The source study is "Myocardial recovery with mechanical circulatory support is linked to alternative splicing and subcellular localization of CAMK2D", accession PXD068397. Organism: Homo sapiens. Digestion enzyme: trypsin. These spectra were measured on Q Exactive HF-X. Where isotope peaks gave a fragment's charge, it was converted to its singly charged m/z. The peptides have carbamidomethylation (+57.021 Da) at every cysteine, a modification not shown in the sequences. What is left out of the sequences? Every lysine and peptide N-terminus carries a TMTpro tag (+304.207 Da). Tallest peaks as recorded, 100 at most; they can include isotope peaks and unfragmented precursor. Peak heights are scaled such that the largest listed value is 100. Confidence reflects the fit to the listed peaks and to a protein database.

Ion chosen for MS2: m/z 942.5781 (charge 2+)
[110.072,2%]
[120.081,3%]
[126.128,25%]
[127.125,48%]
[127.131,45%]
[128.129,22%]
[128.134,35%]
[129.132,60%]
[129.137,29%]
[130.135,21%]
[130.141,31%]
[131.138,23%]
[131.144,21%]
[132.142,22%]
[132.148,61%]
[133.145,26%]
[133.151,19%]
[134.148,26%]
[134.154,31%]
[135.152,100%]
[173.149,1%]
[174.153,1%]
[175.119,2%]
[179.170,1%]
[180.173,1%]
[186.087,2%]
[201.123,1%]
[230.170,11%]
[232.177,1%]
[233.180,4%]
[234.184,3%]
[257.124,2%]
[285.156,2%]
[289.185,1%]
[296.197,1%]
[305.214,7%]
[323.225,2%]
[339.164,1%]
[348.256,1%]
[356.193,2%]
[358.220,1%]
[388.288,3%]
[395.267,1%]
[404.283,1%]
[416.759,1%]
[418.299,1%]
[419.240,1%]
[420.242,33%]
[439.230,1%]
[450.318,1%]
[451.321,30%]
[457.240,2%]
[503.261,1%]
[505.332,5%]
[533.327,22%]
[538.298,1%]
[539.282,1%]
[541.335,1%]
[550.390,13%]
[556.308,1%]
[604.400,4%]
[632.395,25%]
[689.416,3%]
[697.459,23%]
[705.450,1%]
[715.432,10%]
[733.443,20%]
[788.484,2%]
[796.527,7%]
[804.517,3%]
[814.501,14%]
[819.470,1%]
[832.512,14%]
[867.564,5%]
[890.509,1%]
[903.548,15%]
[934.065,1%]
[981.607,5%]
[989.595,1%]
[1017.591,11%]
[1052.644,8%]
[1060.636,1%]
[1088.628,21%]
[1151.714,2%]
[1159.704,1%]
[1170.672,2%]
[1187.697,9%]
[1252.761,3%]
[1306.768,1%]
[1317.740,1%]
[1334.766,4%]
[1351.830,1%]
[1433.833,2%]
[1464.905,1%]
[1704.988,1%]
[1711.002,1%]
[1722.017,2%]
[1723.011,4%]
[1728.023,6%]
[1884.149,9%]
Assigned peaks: reporter ion at 135.152, reporter ion at 132.148, reporter ion at 129.132, reporter ion at 127.125, reporter ion at 127.131, reporter ion at 128.134, b1 at 420.242, reporter ion at 134.154, reporter ion at 130.141, y1 at 451.321, reporter ion at 129.137, reporter ion at 134.148, reporter ion at 133.145, b3 at 632.395, reporter ion at 126.128, y3 at 697.459, reporter ion at 131.138, b2 at 533.327, reporter ion at 128.129, reporter ion at 132.142, reporter ion at 131.144, reporter ion at 130.135, b8 at 1088.628, b4 at 733.443, reporter ion at 133.151, b6 at 903.548, b5-H2O at 814.501, b5 at 832.512, y2 at 550.390, b7 at 1017.591, b4-H2O at 715.432, b9 at 1187.697, p at 1884.149, y7 at 1052.644, intact tag at 305.214, y4 at 796.527, y6 at 981.607, a2 at 505.332, y5 at 867.564, b10 at 1334.766, a3 at 604.400, y9 at 1252.761, a5 at 804.517, F immonium at 120.081, int(VANA) at 356.193, int(VAN) at 285.156, int(AN) at 186.087, int(ANA) at 257.124, y8 at 1151.714, b11 at 1433.833, b9-NH3 at 1170.672, a7 at 989.595, int(VT) at 201.123, y10 at 1351.830, a4 at 705.450, a8 at 1060.636, a9 at 1159.704, b10-NH3 at 1317.740, y11 at 1464.905, a10 at 1306.768, p-NH3 2+ at 934.065
Call: DIVTVANAVFVK (0.99)
Modifications: only the fixed ones
Chemical formula: C75[13C]14H148N16[15N]4O23
Precursor mass error: +2.1 ppm
Backbone bonds with an ion: 11 of 11
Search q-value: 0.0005
Protein match: Glia-derived nexin (SERPINE2, P07093)
Taxon: Homo sapiens
Neutral mass: 1883.142 Da
Order not fixed by the main ion series: none